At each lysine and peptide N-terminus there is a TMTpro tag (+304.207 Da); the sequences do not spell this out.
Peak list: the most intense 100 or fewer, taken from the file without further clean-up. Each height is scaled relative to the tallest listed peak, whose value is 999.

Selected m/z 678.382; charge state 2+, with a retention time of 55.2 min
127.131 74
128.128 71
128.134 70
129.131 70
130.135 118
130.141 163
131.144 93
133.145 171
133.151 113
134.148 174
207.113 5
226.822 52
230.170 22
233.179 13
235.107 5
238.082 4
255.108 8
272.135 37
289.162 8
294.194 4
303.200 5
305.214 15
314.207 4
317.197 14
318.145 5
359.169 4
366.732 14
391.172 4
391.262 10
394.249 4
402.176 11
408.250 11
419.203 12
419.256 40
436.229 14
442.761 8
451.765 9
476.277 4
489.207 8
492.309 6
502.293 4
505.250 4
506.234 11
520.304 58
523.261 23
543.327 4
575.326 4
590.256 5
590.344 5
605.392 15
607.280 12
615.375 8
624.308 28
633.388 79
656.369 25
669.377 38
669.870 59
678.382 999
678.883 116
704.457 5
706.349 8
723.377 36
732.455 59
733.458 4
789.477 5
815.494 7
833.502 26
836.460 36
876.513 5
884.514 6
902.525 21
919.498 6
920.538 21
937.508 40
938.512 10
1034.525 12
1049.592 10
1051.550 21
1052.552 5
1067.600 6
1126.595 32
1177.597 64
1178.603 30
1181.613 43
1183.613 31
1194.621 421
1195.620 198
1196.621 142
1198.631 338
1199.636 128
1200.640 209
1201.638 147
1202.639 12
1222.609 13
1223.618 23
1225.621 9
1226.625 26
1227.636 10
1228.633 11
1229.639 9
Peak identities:
- 289.16: y2
- 436.23: y3
- 523.26: y4
- 624.31: y5
- 723.38: y6
- 836.46: y7
- 937.51: y8
- 419.26: b1
- 520.30: b2
- 633.39: b3
- 732.46: b4
- 833.50: b5
- 920.54: b6
- 1067.60: b7
- 272.14: y2-NH3
- 419.20: y3-NH3
- 505.25: y4-H2O
- 506.23: y4-NH3
- 607.28: y5-NH3
- 706.35: y6-NH3
- 919.50: y8-H2O
- 502.29: b2-H2O
- 615.38: b3-H2O
- 815.49: b5-H2O
- 902.53: b6-H2O
- 1049.59: b7-H2O
- 391.26: a1
- 492.31: a2
- 605.39: a3
- 704.46: a4
- 669.38: parent-H2O++
- 669.87: parent-NH3++
- 678.38: parent++
- 314.21: internal-TIV
- 305.21: cleaved tag
- 127.13: reporter
- 128.13: reporter
- 128.13: reporter
- 129.13: reporter
- 130.14: reporter
- 130.14: reporter
- 131.14: reporter
- 133.15: reporter
- 133.15: reporter
- 134.15: reporter
- 678.88: parent++ 13C
- 733.46: b4 13C
- 938.51: y8 13C
Sequence: NTIVTSFNR (confidence 0.99)
Elemental formula: C53[13C]7H99N15[15N]2O18
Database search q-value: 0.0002
From protein: Aconitate hydratase A (leuC, Q6MJJ3)
Residues: 443-451
Observed mass: 1354.749 Da
Stretches of unproven order: N8-R9

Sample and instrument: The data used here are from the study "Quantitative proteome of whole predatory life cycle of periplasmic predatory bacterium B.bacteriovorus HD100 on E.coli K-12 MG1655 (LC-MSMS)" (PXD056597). This one is from Bdellovibrio bacteriovorus HD100. Sample details: strain: HD100 and K-12 MG1655; material: cell pellet; genotype: wild type; medium: Ca/HEPES buffer. The proteins were cleaved with trypsin. Recorded on Orbitrap Fusion Lumos.